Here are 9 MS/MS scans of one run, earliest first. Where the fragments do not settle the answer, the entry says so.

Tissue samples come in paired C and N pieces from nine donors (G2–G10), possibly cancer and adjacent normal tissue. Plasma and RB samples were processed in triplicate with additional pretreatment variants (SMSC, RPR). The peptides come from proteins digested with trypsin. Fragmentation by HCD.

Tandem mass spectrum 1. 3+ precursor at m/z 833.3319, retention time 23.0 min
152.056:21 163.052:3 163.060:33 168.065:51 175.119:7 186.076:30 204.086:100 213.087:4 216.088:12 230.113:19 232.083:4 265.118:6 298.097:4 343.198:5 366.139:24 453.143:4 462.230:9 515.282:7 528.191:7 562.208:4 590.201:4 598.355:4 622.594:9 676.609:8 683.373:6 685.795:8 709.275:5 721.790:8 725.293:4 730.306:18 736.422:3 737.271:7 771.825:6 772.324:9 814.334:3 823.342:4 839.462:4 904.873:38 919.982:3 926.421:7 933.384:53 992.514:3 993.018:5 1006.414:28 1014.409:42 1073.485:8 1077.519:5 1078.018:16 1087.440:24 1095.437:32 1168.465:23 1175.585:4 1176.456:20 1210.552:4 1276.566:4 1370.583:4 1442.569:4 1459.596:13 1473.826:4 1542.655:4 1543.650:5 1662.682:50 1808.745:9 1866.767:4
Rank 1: YEC[Carbamidomethyl]HFFN[Glycan:HexNAc2Hex3Fuc1]GTER (high, 90%)
Chemical formula: C104H152N20O49S
Bond coverage: 5 of 10
Interpreted peaks:
168.065 → oxonium HexNAc-2H2O
175.119 → y1
186.076 → oxonium HexNAc-H2O
204.086 → oxonium HexNAc
265.118 → a2
298.097 → internal C[Carbamidomethyl]H
366.139 → oxonium HexHexNAc
453.143 → b3
462.230 → y4
528.191 → oxonium Hex2HexNAc
562.208 → a4
590.201 → b4
622.594 → Y2^3+
676.609 → Y3^3+
709.275 → a5
730.306 → Y0^2+
737.271 → b5
904.873 → Y1+Fuc^2+
933.384 → Y2^2+
1006.414 → Y2+Fuc^2+
1014.409 → Y3^2+
1095.437 → Y4^2+
1176.456 → Y5^2+
1459.596 → Y0
1662.682 → Y1
1808.745 → Y1+Fuc

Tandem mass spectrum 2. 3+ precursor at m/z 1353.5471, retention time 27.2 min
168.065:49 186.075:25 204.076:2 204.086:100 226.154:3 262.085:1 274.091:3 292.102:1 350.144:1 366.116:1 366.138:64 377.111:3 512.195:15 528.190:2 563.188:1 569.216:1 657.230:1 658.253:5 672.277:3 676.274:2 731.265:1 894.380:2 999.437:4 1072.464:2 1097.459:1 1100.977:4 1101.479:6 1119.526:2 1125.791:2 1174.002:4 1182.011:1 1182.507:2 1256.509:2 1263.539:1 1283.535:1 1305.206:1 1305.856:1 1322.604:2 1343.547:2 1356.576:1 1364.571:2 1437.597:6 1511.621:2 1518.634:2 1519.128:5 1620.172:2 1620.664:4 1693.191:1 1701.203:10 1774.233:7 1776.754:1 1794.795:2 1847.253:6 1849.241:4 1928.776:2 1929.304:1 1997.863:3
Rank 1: TC[Carbamidomethyl]DWLPKPN[Glycan:HexNAc5Hex5Fuc1NeuAc1]MSASC[Carbamidomethyl]K with an M+1 precursor (high, 90%)
Chemical formula: C162H261N27O86S3
Bond coverage: 5 of 14
Interpreted peaks:
168.065 → oxonium HexNAc-2H2O
186.075 → oxonium HexNAc-H2O
204.086 → oxonium HexNAc
226.154 → internal PK
262.085 → b2
274.091 → oxonium NeuAc-H2O
292.102 → oxonium NeuAc
366.138 → oxonium HexHexNAc
377.111 → b3
512.195 → oxonium HexHexNAcFuc
528.190 → oxonium Hex2HexNAc
563.188 → b4
657.230 → oxonium HexHexNAcNeuAc
676.274 → b5
894.380 → y8
999.437 → Y1^2+
1072.464 → Y1+Fuc^2+
1100.977 → Y2^2+
1101.479 → Y2^2+ isotope
1119.526 → y10
1174.002 → Y2+Fuc^2+
1182.011 → Y3^2+
1182.507 → Y3^2+ isotope
1794.795 → Y0
1997.863 → Y1

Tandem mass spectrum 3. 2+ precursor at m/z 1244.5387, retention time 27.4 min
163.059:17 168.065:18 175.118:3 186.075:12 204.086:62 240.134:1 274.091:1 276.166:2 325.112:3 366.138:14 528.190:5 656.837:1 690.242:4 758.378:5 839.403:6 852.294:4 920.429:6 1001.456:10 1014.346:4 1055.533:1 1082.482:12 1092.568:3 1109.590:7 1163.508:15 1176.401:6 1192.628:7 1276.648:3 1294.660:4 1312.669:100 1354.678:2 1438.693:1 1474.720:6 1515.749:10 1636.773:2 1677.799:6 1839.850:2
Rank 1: GSLSYLN[Glycan:HexNAc2Hex6]VTR (high, 90%)
Chemical formula: C100H166N16O56
Bond coverage: 2 of 9
Interpreted peaks:
168.065 → oxonium HexNAc-2H2O
175.118 → y1
186.075 → oxonium HexNAc-H2O
204.086 → oxonium HexNAc
240.134 → b3-H2O
276.166 → y2
366.138 → oxonium HexHexNAc
528.190 → oxonium Hex2HexNAc
656.837 → Y1^2+
758.378 → Y2^2+
839.403 → Y3^2+
920.429 → Y4^2+
1001.456 → Y5^2+
1109.590 → Y0
1312.669 → Y1
1515.749 → Y2
1677.799 → Y3
1839.850 → Y4

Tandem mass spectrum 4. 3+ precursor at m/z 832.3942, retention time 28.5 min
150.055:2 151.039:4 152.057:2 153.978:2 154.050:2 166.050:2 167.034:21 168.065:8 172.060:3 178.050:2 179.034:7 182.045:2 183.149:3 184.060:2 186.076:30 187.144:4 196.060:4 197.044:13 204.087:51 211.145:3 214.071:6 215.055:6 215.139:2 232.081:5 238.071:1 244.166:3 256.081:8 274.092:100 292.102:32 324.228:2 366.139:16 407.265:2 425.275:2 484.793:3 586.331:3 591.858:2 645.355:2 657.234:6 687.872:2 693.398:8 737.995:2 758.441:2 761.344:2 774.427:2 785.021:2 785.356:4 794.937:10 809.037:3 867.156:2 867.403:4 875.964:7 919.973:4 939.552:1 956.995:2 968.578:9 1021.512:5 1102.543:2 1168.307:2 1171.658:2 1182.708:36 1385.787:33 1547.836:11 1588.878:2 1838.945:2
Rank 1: TLPILTTQAPK plus O-linked sugar of composition HexNAc2Hex2NeuAc2 (+1312.455 Da), site not determined (high, 90%)
Interpreted peaks:
168.065 → oxonium HexNAc-2H2O
183.149 → internal LP-CO
186.076 → oxonium HexNAc-H2O
187.144 → a2
204.087 → oxonium HexNAc
211.145 → internal LP
215.139 → b2
244.166 → y2
274.092 → oxonium NeuAc-H2O
292.102 → oxonium NeuAc
324.228 → internal LPI
366.139 → oxonium HexHexNAc
407.265 → b4-H2O
425.275 → b4
484.793 → y9^2+
591.858 → Y0^2+
645.355 → y6
657.234 → oxonium HexHexNAcNeuAc
693.398 → Y1^2+
758.441 → y7
939.552 → b9
968.578 → y9
1182.708 → Y0
1385.787 → Y1

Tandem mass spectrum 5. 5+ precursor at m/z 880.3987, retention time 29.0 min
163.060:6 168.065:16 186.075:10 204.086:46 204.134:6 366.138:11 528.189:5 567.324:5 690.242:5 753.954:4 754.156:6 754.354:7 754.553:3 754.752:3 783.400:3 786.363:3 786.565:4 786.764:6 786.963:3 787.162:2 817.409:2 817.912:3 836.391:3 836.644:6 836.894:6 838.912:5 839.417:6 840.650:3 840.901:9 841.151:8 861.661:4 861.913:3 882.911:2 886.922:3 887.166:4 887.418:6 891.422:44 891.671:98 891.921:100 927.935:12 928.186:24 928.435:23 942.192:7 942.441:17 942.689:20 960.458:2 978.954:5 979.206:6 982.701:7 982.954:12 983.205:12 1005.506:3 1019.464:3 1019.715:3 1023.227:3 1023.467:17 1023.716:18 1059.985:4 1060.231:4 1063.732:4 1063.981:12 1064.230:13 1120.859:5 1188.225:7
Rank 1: unknown

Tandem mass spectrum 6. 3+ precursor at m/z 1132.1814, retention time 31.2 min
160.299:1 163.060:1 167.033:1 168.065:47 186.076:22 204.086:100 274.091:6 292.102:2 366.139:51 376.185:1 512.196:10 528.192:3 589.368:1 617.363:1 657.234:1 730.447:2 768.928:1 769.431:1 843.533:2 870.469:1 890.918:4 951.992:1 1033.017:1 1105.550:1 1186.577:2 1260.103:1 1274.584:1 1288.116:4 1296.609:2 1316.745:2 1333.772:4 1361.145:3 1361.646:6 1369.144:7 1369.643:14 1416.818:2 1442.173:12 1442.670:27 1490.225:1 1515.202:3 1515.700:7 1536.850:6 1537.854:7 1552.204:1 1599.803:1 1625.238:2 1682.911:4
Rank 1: KLDFIILN[Glycan:HexNAc4Hex5Fuc1NeuAc1]ETK with an M+1 precursor (high, 90%)
Chemical formula: C141H233N19O75
Bond coverage: 3 of 10
Interpreted peaks:
168.065 → oxonium HexNAc-2H2O
186.076 → oxonium HexNAc-H2O
204.086 → oxonium HexNAc
274.091 → oxonium NeuAc-H2O
292.102 → oxonium NeuAc
366.139 → oxonium HexHexNAc
376.185 → internal LDF
512.196 → oxonium HexHexNAcFuc
528.192 → oxonium Hex2HexNAc
589.368 → a5
617.363 → b5
657.234 → oxonium HexHexNAcNeuAc
730.447 → b6
768.928 → Y1^2+
769.431 → Y1^2+ isotope
843.533 → b7
870.469 → Y2^2+
1333.772 → Y0
1536.850 → Y1
1537.854 → Y1 isotope
1682.911 → Y1+Fuc

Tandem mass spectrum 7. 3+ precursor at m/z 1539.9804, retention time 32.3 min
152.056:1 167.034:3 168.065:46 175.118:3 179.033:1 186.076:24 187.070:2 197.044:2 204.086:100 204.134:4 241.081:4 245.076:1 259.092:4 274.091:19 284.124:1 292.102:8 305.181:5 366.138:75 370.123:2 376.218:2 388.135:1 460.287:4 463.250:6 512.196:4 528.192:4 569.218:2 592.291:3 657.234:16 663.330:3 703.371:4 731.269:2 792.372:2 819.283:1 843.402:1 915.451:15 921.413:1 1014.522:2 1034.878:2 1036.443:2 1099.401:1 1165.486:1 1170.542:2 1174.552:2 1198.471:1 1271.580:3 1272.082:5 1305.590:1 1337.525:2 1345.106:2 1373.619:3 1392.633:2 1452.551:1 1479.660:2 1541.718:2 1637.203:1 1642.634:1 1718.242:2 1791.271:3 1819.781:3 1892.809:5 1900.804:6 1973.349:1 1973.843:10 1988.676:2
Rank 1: no reliable match

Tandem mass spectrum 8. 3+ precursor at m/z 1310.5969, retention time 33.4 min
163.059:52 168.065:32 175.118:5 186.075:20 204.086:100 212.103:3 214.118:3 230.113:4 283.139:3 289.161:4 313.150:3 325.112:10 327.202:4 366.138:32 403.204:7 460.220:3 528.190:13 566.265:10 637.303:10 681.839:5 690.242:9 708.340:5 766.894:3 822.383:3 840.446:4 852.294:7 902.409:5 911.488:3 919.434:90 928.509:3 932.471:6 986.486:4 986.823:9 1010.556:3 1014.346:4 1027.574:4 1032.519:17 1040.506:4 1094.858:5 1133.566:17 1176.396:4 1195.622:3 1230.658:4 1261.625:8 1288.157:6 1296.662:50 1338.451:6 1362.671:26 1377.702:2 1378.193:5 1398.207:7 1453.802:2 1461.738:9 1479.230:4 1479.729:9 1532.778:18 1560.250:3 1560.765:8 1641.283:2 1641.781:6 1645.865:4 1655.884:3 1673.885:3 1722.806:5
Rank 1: VN[Glycan:HexNAc2Hex7]LTTNTIAVTQTLPNAAYNNR (high, 90%)
Chemical formula: C160H265N33O80
Bond coverage: 17 of 21
Interpreted peaks:
168.065 → oxonium HexNAc-2H2O
175.118 → y1
186.075 → oxonium HexNAc-H2O
204.086 → oxonium HexNAc
212.103 → internal PN
214.118 → b2
230.113 → internal TQ
283.139 → internal PNA
289.161 → y2
327.202 → b3
366.138 → oxonium HexHexNAc
403.204 → y3
460.220 → y8^2+
528.190 → oxonium Hex2HexNAc
566.265 → y4
637.303 → y5
681.839 → y12^2+
708.340 → y6
766.894 → y14^2+
822.383 → y7
840.446 → b8-NH3
902.409 → y8-NH3
911.488 → b9-NH3
919.434 → y8
928.509 → b9
932.471 → Y2^3+
986.486 → Y3^3+
986.823 → Y3^3+ isotope
1010.556 → b10-NH3
1027.574 → b10
1032.519 → y9
1040.506 → Y4^3+
1133.566 → y10
1261.625 → y11
1296.662 → Y1^2+
1362.671 → y12
1398.207 → Y2^2+
1461.738 → y13
1479.230 → Y3^2+
1479.729 → Y3^2+ isotope
1532.778 → y14
1560.250 → Y4^2+
1641.283 → Y5^2+
1641.781 → Y5^2+ isotope
1645.865 → y15

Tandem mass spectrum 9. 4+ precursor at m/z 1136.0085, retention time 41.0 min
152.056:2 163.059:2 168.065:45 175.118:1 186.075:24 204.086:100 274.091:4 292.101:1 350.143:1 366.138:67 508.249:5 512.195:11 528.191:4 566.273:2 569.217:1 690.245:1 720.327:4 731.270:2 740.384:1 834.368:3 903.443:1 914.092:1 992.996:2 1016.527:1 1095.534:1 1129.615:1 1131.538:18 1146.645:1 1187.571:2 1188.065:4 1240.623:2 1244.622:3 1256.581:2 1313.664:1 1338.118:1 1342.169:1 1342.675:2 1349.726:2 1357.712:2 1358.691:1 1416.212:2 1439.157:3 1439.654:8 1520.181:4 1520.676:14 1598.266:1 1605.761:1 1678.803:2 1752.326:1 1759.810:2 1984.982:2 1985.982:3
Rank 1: LLN[Glycan:HexNAc5Hex5Fuc1NeuAc1]TTDVYLLPSLNPDGFER with an M+1 precursor (high, 90%)
Chemical formula: C190H303N31O95
Bond coverage: 7 of 19
Interpreted peaks:
168.065 → oxonium HexNAc-2H2O
175.118 → y1
186.075 → oxonium HexNAc-H2O
204.086 → oxonium HexNAc
274.091 → oxonium NeuAc-H2O
292.101 → oxonium NeuAc
366.138 → oxonium HexHexNAc
508.249 → y4
512.195 → oxonium HexHexNAcFuc
528.191 → oxonium Hex2HexNAc
566.273 → y10^2+
720.327 → y6
740.384 → b7-NH3
834.368 → y7
903.443 → b8-NH3
1016.527 → b9-NH3
1129.615 → b10-NH3
1131.538 → y10
1146.645 → b10
1240.623 → Y1^2+
1244.622 → y11
1313.664 → Y1+Fuc^2+
1342.169 → Y2^2+
1342.675 → Y2^2+ isotope
1357.712 → y12